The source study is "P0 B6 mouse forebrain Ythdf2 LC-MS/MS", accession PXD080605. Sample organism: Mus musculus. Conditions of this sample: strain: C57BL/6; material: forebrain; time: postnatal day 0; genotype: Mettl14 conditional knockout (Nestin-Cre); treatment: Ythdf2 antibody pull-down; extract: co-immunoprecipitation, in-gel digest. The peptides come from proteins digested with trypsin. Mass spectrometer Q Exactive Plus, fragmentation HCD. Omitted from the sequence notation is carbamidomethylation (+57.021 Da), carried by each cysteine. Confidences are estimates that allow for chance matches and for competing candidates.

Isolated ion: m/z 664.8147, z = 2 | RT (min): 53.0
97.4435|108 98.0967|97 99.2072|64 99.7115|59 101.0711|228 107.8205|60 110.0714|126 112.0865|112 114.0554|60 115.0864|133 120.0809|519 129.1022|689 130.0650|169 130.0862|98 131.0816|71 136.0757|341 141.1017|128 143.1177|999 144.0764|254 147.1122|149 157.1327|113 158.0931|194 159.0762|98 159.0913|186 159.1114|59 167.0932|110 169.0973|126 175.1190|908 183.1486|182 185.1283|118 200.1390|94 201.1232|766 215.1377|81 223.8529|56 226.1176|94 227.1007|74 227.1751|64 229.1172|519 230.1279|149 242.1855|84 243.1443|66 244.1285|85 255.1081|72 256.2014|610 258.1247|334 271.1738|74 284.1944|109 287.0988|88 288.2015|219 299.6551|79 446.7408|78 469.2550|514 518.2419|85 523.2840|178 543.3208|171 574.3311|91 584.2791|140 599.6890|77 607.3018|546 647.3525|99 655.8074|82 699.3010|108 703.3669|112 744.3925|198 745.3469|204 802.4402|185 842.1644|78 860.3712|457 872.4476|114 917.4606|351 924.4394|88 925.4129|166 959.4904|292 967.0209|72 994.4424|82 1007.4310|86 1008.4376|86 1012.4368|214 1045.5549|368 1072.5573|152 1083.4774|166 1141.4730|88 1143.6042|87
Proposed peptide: DLASSRDDFFR (0.99)
Elemental formula: C57H85N17O20; Error: -0.6 ppm; Cleavages seen: 7 of 10; Protein match: Protein FAM171A2 (Fam171a2, A2A699); Residues: 406-416; Neutral mass: 1327.615 Da; Residues the ladder does not order: A3-R6
Peak identities:
Imm-R-17	112.0865
Imm-F	120.0809
y1-17	158.0931
y1	175.1190
a2	201.1232
b2	229.1172
y3	469.2550
y4	584.2791
y10^2	607.3018
precursor-18^2	655.8074
y5	699.3010
b7	745.3469
b8	860.3712
y7-18	924.4394
y7-17	925.4129
b9	1007.4310
b9+i	1008.4376
y8-17	1012.4368
y9-17	1083.4774
Probable co-eluting peptide: WALSQSNPSALR, 2+, precursor 665.35. Ions: b2 258.1247, y2 288.2015, y5 543.3208, y7 744.3925, y9 959.4904, y11 1143.6042